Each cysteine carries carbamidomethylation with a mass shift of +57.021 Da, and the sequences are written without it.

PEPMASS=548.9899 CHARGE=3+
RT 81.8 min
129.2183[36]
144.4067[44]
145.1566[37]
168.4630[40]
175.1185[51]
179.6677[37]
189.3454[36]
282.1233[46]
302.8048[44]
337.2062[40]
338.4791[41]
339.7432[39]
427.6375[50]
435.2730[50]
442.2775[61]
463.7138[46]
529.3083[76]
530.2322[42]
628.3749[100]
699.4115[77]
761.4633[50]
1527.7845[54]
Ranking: {"ALHILVNNAAVSGLPR": 0.90}
Chemical formula: C73H125N23O20 | Matched intensity: 42% | Protein match: Zgc:64106 (zgc:64106, A0A671U413) | Protein positions: 121-136 | Protein's organism: Sparus aurata | Precursor neutral mass: 1643.948 Da | Stretches of unproven order: A1-I4, L5-N7, N8-A9, G13-P15
Annotation: 175.1185 y(1)+ | 435.2730 b(4)+ | 442.2775 y(4)+ | 529.3083 y(5)+ | 628.3749 y(6)+ | 699.4115 y(7)+ | 761.4633 b(7)+

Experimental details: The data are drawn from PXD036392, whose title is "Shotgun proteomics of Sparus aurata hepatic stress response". This one is from Sparus aurata. Cleaved with trypsin. Note that the instrument was Q Exactive.